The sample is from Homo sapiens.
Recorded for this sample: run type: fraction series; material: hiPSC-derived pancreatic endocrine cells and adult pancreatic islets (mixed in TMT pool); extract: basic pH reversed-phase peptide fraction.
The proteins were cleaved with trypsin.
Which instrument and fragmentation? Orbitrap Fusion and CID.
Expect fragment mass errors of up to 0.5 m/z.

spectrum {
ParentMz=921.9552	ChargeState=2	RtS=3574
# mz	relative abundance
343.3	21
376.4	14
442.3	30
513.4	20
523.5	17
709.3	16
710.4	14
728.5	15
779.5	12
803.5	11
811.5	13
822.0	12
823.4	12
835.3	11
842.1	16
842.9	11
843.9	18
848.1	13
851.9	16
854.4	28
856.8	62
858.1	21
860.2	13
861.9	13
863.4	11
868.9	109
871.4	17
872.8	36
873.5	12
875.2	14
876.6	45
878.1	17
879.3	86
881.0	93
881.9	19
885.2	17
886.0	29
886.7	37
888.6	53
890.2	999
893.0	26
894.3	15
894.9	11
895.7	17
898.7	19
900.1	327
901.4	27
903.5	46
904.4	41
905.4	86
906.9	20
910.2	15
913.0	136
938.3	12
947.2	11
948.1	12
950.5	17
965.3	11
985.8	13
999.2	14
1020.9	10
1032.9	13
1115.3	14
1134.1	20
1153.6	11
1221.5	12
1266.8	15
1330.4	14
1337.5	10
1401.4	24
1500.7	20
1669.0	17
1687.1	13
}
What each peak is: b1 = 343.3; b2 = 442.3; b3 = 513.4; precursor-18^2 = 913.0
Likeliest peptide: (+229.16)-LVASQYGWSGNM(+15.99)ER (confidence 85%)
Mods: a TMT 6/10/11-plex tag on the N-terminus and oxidation on M12
Molecular formula: C77[13C]4H124N21[15N]O25S
Calculated mass: 1841.8933 Da
Backbone bonds with an ion: 3 of 13
Measured neutral mass: 1841.896 Da
Cleavage: one end was not made by the enzyme
Stretches of unproven order: S4-R14